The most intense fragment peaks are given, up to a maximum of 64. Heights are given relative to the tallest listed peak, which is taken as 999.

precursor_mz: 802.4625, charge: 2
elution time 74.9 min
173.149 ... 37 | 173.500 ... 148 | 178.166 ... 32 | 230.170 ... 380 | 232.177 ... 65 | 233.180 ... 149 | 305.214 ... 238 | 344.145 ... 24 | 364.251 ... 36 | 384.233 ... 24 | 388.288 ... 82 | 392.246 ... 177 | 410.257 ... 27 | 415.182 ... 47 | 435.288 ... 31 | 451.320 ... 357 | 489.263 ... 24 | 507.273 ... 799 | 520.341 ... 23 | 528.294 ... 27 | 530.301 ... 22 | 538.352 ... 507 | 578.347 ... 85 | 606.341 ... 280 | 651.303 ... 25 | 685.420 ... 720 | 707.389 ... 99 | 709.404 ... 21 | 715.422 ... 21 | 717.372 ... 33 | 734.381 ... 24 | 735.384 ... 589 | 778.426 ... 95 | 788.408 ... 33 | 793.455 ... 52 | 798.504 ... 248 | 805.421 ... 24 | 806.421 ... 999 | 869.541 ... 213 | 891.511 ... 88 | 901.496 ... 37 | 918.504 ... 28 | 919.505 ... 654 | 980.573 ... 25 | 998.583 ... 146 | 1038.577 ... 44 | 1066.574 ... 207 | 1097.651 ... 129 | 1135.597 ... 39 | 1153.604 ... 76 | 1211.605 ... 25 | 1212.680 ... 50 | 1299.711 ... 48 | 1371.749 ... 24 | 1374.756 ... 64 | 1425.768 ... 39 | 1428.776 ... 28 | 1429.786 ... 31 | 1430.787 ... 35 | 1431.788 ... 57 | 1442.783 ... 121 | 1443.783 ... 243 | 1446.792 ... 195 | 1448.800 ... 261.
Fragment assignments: cleaved tag = 305.21, internal-DVE = 344.15, a1 = 364.25, b1 = 392.25, internal-DVEA = 415.18, y1 = 451.32, b2-H2O = 489.26, b2 = 507.27, y2-H2O = 520.34, y2 = 538.35, a3 = 578.35, b3 = 606.34, y3 = 685.42, a4 = 707.39, b4-H2O = 717.37, b4 = 735.38, a5 = 778.43, b5-H2O = 788.41, parent-H2O^2 = 793.46, y4 = 798.50, b5 = 806.42, y5 = 869.54, a6 = 891.51, b6-H2O = 901.50, b6 = 919.51, y6-H2O = 980.57, y6 = 998.58, a7 = 1038.58, b7 = 1066.57, y7 = 1097.65, b8-H2O = 1135.60, b8 = 1153.60, y8 = 1212.68
First choice: [TMTpro]-SDVEAIFSK[TMTpro] 99%
Mods: a TMTpro tag on the N-terminus and a TMTpro tag on K9; Chemical formula: C60[13C]14H120N12[15N]4O22; Calculated mass: 1602.9114 Da; Precursor error: -0.6 ppm; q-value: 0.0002; From protein: Heterogeneous nuclear ribonucleoprotein C (Hnrnpc, G3V9R8); Location: 31-39; Order taken from the database: none

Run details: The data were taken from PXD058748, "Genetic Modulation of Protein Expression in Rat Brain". Species sampled: Rattus norvegicus. The sample: material: whole brain. Proteolysis was carried out with trypsin. Fragmentation was carried out by HCD, with Orbitrap Fusion as the instrument.